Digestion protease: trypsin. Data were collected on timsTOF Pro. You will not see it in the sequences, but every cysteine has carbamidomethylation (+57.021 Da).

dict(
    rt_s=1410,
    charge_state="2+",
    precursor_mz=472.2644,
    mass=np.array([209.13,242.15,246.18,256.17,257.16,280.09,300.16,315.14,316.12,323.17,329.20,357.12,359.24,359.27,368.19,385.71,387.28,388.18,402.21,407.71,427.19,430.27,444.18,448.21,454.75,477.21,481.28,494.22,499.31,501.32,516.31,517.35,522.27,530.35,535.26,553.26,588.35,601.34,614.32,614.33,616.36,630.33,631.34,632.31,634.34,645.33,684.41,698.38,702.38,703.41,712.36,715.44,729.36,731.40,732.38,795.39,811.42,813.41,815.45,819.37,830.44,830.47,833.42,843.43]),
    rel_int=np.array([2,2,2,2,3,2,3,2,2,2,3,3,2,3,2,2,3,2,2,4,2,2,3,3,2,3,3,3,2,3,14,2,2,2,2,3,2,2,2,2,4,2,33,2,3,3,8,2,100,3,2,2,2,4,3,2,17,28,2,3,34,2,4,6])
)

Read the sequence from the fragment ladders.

Precursor: m/z 472.2644; charge: 2+; neutral mass: 942.514 Da.

y ladder, read from the C-terminal end, beginning with water plus a proton (19.018):
y? 387.28: +368.26 = an unresolved gap
y? 516.31: +129.03 = E
y? 631.34: +115.03 = D
y? 702.38: +71.04 = A
y? 830.44: +128.06 = Q
From the final y ion to the full peptide (MH+): 113.08 = L/I

From these steps alone: LQADE<gap 368.26>. Mass does not tell L from I, so L stands for either.

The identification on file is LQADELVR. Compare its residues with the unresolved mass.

Gap 368.26 -> LVR (368.254)
The whole peptide comes to 942.513 Da, against 942.514 measured.

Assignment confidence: 99%
Identified fragments:
242.15  b2
257.16  y2-NH3
387.28  y3
516.31  y4
614.32  y5-NH3
631.34  y5
702.38  y6
813.41  y7-NH3
830.44  y7